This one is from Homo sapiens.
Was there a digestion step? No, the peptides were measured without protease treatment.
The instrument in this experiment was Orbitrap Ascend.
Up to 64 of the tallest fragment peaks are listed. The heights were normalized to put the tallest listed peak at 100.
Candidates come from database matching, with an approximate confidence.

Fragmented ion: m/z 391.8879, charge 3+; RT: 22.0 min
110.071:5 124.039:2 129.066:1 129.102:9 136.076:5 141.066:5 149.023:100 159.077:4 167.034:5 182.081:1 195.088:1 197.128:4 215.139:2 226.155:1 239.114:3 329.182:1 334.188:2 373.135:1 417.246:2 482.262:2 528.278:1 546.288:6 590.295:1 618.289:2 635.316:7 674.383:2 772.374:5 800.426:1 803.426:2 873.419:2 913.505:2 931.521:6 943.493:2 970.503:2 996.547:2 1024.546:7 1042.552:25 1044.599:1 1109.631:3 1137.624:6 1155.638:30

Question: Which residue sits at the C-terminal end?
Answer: L/I, that is, leucine or isoleucine.

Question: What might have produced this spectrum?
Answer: ELKEKEREL (confident, 99%)

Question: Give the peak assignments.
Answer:
* 417.25 = y3 +REL
* 546.29 = y4 +E
* 674.38 = y5 +K
* 803.43 = y6 +E
* 931.52 = y7 +K
* 1044.60 = y8 +L
* 913.51 = b7
* 1042.55 = b8 +E
* 528.28 = y4-H2O
* 329.18 = y5-NH3^2+
* 482.26 = b4-H2O
* 1024.55 = b8-H2O
* 215.14 = a2

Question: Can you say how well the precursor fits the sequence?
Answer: Expected m/z 391.8873; deviation +1.5 ppm.

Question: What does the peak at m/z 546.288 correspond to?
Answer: Peak m/z 546.288 -> y4: the last 4 residues (EREL), charge 1+.

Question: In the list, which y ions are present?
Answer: y3, y4, y5, y6, y7 and y8.